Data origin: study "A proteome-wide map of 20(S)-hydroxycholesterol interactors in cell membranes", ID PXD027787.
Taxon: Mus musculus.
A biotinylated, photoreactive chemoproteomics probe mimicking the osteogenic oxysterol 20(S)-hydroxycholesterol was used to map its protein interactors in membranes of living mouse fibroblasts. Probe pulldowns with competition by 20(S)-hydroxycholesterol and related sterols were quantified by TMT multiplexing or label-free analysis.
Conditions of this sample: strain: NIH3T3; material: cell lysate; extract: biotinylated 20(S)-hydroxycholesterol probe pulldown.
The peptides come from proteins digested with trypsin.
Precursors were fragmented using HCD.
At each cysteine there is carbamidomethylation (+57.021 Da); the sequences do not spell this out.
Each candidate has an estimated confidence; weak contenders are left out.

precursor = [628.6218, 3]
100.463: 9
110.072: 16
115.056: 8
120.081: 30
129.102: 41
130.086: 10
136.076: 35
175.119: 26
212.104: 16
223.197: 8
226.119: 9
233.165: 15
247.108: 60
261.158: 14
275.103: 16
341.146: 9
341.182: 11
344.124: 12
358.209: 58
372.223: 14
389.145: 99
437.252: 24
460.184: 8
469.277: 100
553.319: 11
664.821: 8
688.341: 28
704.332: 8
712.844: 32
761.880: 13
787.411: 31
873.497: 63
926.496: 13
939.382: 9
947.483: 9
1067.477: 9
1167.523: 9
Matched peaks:
* 261.16 = y2
* 358.21 = y3
* 947.48 = y8
* 712.84 = y12²⁺
* 275.10 = b2
* 389.15 = b3
* 460.18 = b4
* 129.10 = y1-H2O
* 130.09 = y1-NH3
* 341.18 = y3-NH3
* 469.28 = y4-NH3
* 704.33 = y12-NH3²⁺
* 247.11 = a2
* 212.10 = int(PN)
* 341.15 = int(PNE)
* 110.07 = imm(H)
* 136.08 = imm(Y)
Top hit: [Gln->pyro-Glu]-QYNAPNEHGMCIKPNK, 0.90
Modifications: cyclisation to pyroglutamate on the N-terminus | Monoisotopic mass: 1882.8454 Da | Matched intensity: 61% | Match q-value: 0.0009